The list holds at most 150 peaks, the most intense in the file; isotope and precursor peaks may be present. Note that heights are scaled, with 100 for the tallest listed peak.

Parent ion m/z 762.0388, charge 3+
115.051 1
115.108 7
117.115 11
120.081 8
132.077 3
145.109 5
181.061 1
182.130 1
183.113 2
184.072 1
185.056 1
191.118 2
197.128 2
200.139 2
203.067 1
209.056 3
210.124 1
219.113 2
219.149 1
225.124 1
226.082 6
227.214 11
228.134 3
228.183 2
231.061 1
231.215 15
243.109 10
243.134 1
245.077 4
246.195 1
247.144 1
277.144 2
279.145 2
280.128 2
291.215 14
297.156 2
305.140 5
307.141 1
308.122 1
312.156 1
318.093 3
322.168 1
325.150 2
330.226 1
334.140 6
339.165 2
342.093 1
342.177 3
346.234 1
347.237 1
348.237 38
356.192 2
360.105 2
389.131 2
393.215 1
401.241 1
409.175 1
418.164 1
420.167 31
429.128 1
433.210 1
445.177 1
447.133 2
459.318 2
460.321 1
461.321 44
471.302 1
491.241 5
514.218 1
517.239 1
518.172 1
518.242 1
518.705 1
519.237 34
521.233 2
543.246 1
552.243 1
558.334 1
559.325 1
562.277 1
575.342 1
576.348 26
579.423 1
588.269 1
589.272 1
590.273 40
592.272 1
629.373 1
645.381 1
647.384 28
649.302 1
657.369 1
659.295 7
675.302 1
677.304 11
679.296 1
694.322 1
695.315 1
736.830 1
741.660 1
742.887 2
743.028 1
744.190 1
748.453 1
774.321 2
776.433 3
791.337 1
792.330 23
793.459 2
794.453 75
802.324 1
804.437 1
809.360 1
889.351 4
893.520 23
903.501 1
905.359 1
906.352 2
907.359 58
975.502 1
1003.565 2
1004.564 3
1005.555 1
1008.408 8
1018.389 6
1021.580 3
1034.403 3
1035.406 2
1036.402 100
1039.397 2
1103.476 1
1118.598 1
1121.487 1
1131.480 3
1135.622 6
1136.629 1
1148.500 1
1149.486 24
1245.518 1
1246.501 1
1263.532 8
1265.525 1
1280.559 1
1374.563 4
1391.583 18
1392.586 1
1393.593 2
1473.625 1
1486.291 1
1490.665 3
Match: [iTRAQ4plex]-C[Carbamidomethyl]DVASDDEINQVFADLGK[iTRAQ4plex] (very strong)
Theoretical neutral mass: 2283.0933 Da; Backbone bonds with an ion: 17 of 17; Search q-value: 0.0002; Measured neutral mass: 2283.095 Da; Order not shown by the fragments: none
Peak annotations:
115.108	reporter
117.115	reporter
120.081	immonium F
145.109	cleaved tag
185.056	SD-H2O internal
191.118	FA-CO internal
200.139	IN-CO internal
203.067	SD internal
219.113	FA internal
219.149	VF-CO internal
225.124	EI-H2O internal
228.134	IN internal
231.061	DD internal
243.109	NQ internal
243.134	EI internal
245.077	DE internal
247.144	VF internal
277.144	a1
291.215	y1
305.140	b1
318.093	SDD internal
330.226	y2-H2O
334.140	FAD internal
342.093	DDE-H2O internal
342.177	NQV internal
348.237	y2
356.192	INQ internal
360.105	DDE internal
389.131	ASDD internal
420.167	b2
433.210	VFAD internal
447.133	SDDE internal
461.321	y3
491.241	a3
519.237	b3
558.334	y4-H2O
559.325	y4-NH3
562.277	a4
576.348	y4
590.273	b4
629.373	y5-H2O
647.384	y5
659.295	b5-H2O
677.304	b5
774.321	b6-H2O
792.330	b6
794.453	y6
889.351	b7-H2O
893.520	y7
907.359	b7
1003.565	y8-H2O
1008.408	a8
1018.389	b8-H2O
1021.580	y8
1036.402	b8
1118.598	y9-NH3
1121.487	a9
1131.480	b9-H2O
1135.622	y9
1136.629	y9 M+1
1149.486	b9
1245.518	b10-H2O
1246.501	b10-NH3
1263.532	b10
1374.563	b11-NH3
1391.583	b11
1392.586	b11 M+1
1473.625	b12-NH3
1490.665	b12

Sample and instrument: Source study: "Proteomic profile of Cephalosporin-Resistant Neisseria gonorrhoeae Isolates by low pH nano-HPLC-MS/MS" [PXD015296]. The sample derives from Neisseria gonorrhoeae. Sample conditions: material: cells; medium: GC agar; time: 20 h growth; extract: whole-cell lysate, tryptic peptides; itraq channels: reference strain ATCC 49226 (114) and three cephalosporin-resistant clinical isolates (115, 116, 117). Proteolytic enzyme: trypsin. Instrument of acquisition: Q Exactive.